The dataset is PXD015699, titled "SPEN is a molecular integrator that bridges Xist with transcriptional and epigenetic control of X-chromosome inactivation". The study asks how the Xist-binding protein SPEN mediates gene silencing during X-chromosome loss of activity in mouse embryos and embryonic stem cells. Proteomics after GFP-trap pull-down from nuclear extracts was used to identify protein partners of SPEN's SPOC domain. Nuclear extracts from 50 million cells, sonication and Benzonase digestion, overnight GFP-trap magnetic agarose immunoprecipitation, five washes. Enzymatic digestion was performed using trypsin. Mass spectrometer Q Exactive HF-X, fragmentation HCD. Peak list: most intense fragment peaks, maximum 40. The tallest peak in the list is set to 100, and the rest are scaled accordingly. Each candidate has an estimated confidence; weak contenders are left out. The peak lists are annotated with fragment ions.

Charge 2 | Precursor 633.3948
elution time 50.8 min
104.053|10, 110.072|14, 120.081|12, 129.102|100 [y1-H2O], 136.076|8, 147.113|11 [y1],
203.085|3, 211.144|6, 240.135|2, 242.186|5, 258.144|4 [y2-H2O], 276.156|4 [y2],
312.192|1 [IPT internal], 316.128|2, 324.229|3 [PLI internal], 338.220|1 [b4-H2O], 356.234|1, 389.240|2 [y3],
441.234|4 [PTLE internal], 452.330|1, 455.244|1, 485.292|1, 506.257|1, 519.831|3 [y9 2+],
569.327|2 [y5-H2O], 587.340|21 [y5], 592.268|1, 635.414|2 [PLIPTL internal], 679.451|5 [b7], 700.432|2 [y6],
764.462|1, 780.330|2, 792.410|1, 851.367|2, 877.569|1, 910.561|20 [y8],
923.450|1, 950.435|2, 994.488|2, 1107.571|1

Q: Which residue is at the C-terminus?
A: Lysine (K)

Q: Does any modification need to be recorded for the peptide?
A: No, nothing to report.

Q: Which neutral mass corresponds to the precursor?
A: Applying (m/z − 1.00728) × 2 yields 1264.775 Da.

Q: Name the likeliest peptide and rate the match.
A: GGLKPLIPTLEK
Reliability: secure, 99%

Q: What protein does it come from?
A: Pumilio homolog 3 (Pum3, Q8BKS9), residues 619 to 630.

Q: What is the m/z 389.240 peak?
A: It is y3 at m/z 389.240: the last 3 residues (LEK), charge 1+.

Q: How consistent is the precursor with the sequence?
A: Compared with the calculated m/z (633.3950), the error amounts to -0.3 ppm.